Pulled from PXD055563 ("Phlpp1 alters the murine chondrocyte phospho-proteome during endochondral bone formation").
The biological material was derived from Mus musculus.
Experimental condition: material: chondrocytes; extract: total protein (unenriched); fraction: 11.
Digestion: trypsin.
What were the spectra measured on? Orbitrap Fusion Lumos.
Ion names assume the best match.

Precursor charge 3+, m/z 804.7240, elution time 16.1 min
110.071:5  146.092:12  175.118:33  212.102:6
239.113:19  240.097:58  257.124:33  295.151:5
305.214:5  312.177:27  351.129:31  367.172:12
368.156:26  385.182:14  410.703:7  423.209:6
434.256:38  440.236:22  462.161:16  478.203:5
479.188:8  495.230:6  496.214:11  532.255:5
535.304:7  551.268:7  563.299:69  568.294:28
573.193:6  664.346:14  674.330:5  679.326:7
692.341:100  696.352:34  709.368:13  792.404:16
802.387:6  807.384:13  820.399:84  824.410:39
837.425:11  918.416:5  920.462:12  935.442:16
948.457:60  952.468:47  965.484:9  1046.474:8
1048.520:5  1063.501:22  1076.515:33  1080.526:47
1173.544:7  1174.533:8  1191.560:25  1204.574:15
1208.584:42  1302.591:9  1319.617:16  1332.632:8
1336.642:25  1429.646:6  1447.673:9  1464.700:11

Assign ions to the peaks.
175.118 y1
312.177 y2
440.236 y3
568.294 y4
696.352 y5
824.410 y6
952.468 y7
1080.526 y8
1208.584 y9
1336.642 y10
1464.700 y11
434.256 b1
563.299 b2
692.341 b3
820.399 b4
948.457 b5
1076.515 b6
1204.574 b7
1332.632 b8
295.151 y2-17
423.209 y3-17
551.268 y4-17
679.326 y5-17
807.384 y6-17
935.442 y7-17
1063.501 y8-17
532.255 y8-17^2
1191.560 y9-17
1319.617 y10-17
1447.673 y11-17
674.330 b3-18
802.387 b4-18
535.304 a2
664.346 a3
792.404 a4
920.462 a5
1048.520 a6
257.124 internal QQ
385.182 internal QQQ
110.071 imm(H)
305.214 tag ion

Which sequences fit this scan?
[+304.2071]-EEEQQQQQQQQQQQHR - confident